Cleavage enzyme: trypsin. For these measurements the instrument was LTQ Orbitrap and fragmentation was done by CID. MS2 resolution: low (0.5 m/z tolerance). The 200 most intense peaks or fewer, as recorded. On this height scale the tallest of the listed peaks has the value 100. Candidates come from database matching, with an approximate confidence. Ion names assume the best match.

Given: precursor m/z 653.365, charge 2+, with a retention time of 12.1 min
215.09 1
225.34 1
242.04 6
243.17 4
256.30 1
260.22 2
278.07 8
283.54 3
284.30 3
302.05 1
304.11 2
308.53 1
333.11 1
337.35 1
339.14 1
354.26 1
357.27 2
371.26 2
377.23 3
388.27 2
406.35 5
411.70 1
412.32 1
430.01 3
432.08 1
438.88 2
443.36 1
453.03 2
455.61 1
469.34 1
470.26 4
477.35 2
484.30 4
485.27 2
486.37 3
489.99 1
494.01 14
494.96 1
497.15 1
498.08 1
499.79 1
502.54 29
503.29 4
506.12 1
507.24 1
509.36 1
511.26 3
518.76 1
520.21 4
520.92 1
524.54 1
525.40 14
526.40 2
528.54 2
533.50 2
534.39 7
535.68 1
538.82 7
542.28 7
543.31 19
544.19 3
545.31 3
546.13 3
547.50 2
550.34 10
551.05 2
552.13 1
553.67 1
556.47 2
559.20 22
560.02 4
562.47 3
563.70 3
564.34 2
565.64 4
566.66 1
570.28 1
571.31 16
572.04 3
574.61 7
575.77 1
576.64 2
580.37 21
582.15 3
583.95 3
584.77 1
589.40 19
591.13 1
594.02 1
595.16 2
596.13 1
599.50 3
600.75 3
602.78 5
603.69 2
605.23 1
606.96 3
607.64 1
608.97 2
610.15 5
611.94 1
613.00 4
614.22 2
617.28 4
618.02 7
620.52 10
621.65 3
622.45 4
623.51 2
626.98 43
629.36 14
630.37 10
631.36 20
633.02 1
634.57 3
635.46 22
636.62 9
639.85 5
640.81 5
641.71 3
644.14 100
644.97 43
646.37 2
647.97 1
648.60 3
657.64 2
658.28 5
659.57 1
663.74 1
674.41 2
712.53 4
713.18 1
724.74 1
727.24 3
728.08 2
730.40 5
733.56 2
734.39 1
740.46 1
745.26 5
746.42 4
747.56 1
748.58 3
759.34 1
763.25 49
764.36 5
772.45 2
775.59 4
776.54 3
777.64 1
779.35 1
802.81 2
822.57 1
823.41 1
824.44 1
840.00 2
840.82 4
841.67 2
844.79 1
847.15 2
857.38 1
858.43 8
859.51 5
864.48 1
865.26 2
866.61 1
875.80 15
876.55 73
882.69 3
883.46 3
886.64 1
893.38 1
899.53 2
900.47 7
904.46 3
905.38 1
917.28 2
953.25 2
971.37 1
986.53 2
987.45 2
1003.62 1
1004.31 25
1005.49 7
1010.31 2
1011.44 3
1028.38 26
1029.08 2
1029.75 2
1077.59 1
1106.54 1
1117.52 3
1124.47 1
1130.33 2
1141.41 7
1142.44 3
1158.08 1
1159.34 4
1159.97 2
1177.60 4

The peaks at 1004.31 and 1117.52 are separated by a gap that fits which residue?
Gap: 113.21 | Match: leucine or isoleucine (L/I) | Residue mass: 113.08

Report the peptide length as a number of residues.
12 residues long.

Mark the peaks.
precursor-H2O^2 (644.14); y8 (876.55); y7 (763.25); y9^2 (502.54); b10 (1028.38); y9 (1004.31); y10^2 (559.20); b11^2 (580.37); y6-NH3 (631.36); b5 (543.31); b5-H2O (525.40); y10-H2O^2 (550.34); y2 (278.07); y8-H2O (858.43); y9 iso1 (1005.49); b9 (900.47); b6 (658.28); y8-H2O iso1 (859.51); y7 iso1 (764.36); y7-H2O (745.26); y10 (1117.52); b5 iso1 (544.19); b10-NH3 (1011.44); b7 (772.45); y9-H2O (986.53); y9-H2O iso1 (987.45); b5-H2O iso1 (526.40)

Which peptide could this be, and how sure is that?
STIKIDNGAKMK - 99%

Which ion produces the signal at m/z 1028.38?
Assignment for m/z 1028.38: b10, i.e. the first 10 residues (STIKIDNGAK), charge 1+.

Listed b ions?
b5, b6, b7, b9, b10 and b11.